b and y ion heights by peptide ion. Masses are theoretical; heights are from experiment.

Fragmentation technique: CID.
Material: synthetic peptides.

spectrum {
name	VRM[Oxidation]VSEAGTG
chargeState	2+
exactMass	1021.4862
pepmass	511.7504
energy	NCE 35
#m/z RA Annotation
177.087 3 y2
234.108 6 y3
423.711 3 b8++
474.234 100 b9++
589.313 3 b5
718.355 13 b6
789.392 19 b7
846.414 16 b8
}

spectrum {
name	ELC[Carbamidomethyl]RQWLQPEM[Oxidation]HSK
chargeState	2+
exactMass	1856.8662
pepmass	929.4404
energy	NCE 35
#m/z RA Annotation
518.239 7 y4
559.266 7 b4
647.282 4 y5
650.311 4 y10++
687.324 7 b5
744.334 48 y6
812.872 7 b12++
856.388 22 b13++
864.919 100 y13++
872.393 7 y7
873.404 15 b6
985.477 7 y8
986.488 33 b7
1114.546 89 b8
1340.642 15 b10
}

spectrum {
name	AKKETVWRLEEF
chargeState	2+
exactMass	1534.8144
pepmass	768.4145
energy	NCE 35
#m/z RA Annotation
295.129 2 y2
328.234 4 b3
440.222 2 y6++
457.277 7 b4
500.290 2 b8++
537.255 2 y4
540.280 3 y8++
556.832 4 b9++
558.325 4 b5
604.801 1 y9++
621.354 56 b10++
657.393 15 b6
668.848 76 y10++
685.875 100 b11++
693.357 21 y5
732.896 10 y11++
843.472 12 b7
879.436 38 y6
978.504 18 y7
999.573 12 b8
1079.552 40 y8
1112.657 9 b9
1208.595 37 y9
1241.700 8 b10
1336.690 17 y10
}

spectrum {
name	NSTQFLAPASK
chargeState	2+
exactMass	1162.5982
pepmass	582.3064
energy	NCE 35
#m/z RA Annotation
202.082 9 b2
234.145 4 y2
303.130 3 b3
305.182 2 y3
402.235 99 y4
431.188 10 b4
473.272 100 y5
481.769 16 y9++
525.285 6 y10++
586.356 4 y6
691.341 23 b6
733.424 52 y7
762.378 39 b7
861.483 34 y8
930.468 3 b9
962.531 22 y9
1017.500 5 b10
}

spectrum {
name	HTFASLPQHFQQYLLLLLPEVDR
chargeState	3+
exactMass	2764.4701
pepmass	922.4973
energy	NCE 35
#m/z RA Annotation
389.214 2 y3
510.257 1 b9++
615.310 62 y5
647.820 1 b11++
657.336 2 b6
711.849 2 b12++
728.394 40 y6
793.381 9 b13++
841.478 30 y7
849.923 26 b14++
882.447 1 b8
906.465 39 b15++
954.562 27 y8
963.007 63 b16++
1019.506 100 b9
1055.078 6 y17++
1067.646 20 y9
1076.091 77 b18++
1180.730 3 y10
1190.655 3 y20++
1264.189 15 y21++
1314.713 4 y22++
1343.793 2 y11
}

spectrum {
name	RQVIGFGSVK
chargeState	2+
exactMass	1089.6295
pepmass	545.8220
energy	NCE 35
#m/z RA Annotation
246.181 9 y2
269.155 2 y5++
285.167 6 b2
333.213 6 y3
351.208 6 b6++
379.719 11 b7++
384.235 9 b3
390.235 10 y4
423.235 2 b8++
467.771 79 y9++
472.769 26 b9++
497.319 67 b4
537.303 100 y5
554.341 18 b5
594.325 15 y6
701.409 25 b6
707.409 9 y7
758.431 12 b7
806.477 4 y8
845.463 34 b8
934.536 8 y9
944.531 45 b9
}

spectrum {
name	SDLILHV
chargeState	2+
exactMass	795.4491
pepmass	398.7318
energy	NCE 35
#m/z RA Annotation
118.086 3 y1
203.066 45 b2
255.145 11 y2
297.702 16 y5++
316.150 46 b3
340.192 20 b6++
355.216 5 y6++
368.229 88 y3
429.234 32 b4
481.313 67 y4
542.318 6 b5
594.397 100 y5
679.377 15 b6
709.424 3 y6
}

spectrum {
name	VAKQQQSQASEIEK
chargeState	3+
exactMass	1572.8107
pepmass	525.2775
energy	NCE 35
#m/z RA Annotation
171.113 9 b2
276.155 2 y2
278.166 3 b5++
299.208 2 b3
342.195 9 b6++
385.711 13 b7++
389.239 5 y3
402.709 3 y7++
427.266 7 b4
446.225 11 y8++
449.741 14 b8++
485.259 11 b9++
510.254 6 y9++
518.282 3 y4
555.325 11 b5
574.283 3 y10++
593.297 3 b11++
605.314 34 y5
638.312 5 y11++
649.839 2 b12++
676.351 64 y6
683.383 10 b6
702.360 100 y12++
714.360 7 b13++
737.878 48 y13++
770.416 9 b7
804.410 25 y7
891.442 24 y8
}

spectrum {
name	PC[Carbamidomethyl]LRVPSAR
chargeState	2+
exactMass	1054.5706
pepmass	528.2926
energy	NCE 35
#m/z RA Annotation
175.119 50 y1
215.624 5 y4++
246.156 9 y2
258.091 34 b2
333.188 7 y3
343.209 11 y6++
362.202 5 b6++
371.175 18 b3
399.751 61 y7++
405.718 9 b7++
430.241 73 y4
441.237 23 b8++
479.766 41 y8++
626.344 43 b5
685.410 16 y6
723.397 9 b6
798.494 7 y7
810.429 14 b7
881.466 100 b8
}

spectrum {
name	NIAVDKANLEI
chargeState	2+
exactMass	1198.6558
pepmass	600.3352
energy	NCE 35
#m/z RA Annotation
228.134 28 b2
261.145 8 y2
299.171 18 b3
356.703 1 b7++
374.229 5 y3
398.240 18 b4
413.725 3 b8++
451.253 2 y8++
470.267 8 b9++
486.772 3 y9++
488.271 3 y4
513.267 6 b5
534.788 100 b10++
543.314 22 y10++
559.309 3 y5
641.362 3 b6
687.404 3 y6
712.399 5 b7
802.430 24 y7
826.442 11 b8
901.499 20 y8
939.526 37 b9
972.536 65 y9
1068.568 11 b10
}

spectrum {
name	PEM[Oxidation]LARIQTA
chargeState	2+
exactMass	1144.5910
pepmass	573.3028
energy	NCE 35
#m/z RA Annotation
191.103 8 y2
227.103 16 b2
319.161 5 y3
357.684 6 b6++
374.138 19 b3
386.737 3 y7++
414.226 10 b7++
432.245 5 y4
460.255 7 y8++
478.255 89 b8++
487.222 18 b4
524.776 6 y9++
528.779 100 b9++
558.259 14 b5
588.346 24 y5
659.383 35 y6
714.360 21 b6
772.468 26 y7
827.444 29 b7
919.503 39 y8
955.503 32 b8
1048.546 6 y9
}

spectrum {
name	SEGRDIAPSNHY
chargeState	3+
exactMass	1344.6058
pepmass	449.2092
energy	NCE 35
#m/z RA Annotation
182.081 6 y1
217.082 6 b2
309.138 100 y5++
329.661 4 b6++
344.656 9 y6++
365.180 66 b7++
413.706 4 b8++
430.204 2 b4
433.183 3 y3
520.215 4 y4
545.231 1 b5
565.273 26 y10++
582.773 7 b11++
617.268 87 y5
658.315 7 b6
688.305 4 y6
729.353 33 b7
}

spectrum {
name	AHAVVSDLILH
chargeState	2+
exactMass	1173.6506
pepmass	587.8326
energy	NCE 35
#m/z RA Annotation
209.103 39 b2
269.161 11 y2
280.140 40 b3
379.209 27 b4
382.245 5 y3
397.214 2 b8++
453.756 3 b9++
478.277 25 b5
495.329 12 y4
510.298 2 b10++
552.314 22 y10++
565.309 12 b6
610.356 8 y5
680.336 9 b7
697.388 33 y6
793.420 11 b8
796.456 55 y7
895.525 46 y8
906.504 22 b9
966.562 100 y9
1019.588 33 b10
}

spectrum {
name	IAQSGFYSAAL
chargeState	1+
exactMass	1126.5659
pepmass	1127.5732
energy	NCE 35
#m/z RA Annotation
524.271 3 y5
604.309 5 b6
671.340 2 y6
728.361 2 y7
767.372 15 b7
815.393 11 y8
854.404 9 b8
925.441 55 b9
943.452 16 y9
996.479 100 b10
1014.489 3 y10
}